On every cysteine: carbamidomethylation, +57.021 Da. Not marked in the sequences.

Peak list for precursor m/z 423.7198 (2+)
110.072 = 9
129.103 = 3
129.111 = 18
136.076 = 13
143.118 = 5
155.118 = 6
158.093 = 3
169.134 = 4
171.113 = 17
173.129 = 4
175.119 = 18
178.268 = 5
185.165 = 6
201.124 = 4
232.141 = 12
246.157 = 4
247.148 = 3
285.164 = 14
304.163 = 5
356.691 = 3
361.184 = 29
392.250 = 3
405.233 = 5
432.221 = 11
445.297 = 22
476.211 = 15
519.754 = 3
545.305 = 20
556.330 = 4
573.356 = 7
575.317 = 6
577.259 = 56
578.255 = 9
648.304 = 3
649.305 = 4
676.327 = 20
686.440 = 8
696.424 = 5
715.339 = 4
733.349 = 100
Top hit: IGVTDEGR (confidence 99%)
Mods: none; Theoretical neutral mass: 845.4243 Da; Protein match: Glutamine amidotransferase protein (RHE_CH00245, Q2KDL8); Residues: 115-122; Organism: Rhizobium etli; Neutral mass: 845.425 Da; Order taken from the database: none
Annotation: 143.118: a2, 158.093: y1-NH3, 171.113: b2, 173.129: int(VT-CO), 175.119: y1, 201.124: int(VT), 232.141: y2, 361.184: y3, 476.211: y4, 577.259: y5, 676.327: y6, 715.339: y7-H2O, 733.349: y7

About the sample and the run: The sample under study is from Rhizobium etli CFN 42. The sample: strain: CFN42; material: free-living cells; setting: free-living culture; time: 6 h growth; medium: minimal medium with ammonium chloride and succinate. The digest was prepared with trypsin. Fragmentation: HCD; instrument: LTQ.